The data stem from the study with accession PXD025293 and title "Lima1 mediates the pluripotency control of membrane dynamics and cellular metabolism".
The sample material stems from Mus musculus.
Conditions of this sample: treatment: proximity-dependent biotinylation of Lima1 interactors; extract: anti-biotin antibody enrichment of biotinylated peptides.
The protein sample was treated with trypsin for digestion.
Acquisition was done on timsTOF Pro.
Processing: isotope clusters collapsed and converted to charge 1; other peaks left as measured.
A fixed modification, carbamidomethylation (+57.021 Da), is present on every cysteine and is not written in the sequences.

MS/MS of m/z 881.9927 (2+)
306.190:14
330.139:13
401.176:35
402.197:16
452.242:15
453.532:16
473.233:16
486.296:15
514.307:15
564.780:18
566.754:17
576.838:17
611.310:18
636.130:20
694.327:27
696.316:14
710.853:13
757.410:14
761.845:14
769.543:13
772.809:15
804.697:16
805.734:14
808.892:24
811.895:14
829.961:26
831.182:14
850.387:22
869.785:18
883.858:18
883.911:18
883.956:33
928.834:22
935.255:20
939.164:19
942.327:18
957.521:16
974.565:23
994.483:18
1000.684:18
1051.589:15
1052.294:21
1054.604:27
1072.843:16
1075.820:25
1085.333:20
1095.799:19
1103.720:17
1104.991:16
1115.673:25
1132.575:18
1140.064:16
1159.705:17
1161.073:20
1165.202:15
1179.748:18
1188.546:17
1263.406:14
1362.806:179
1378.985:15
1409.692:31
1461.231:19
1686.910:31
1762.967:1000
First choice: unknown
Neutral mass: 1761.971 Da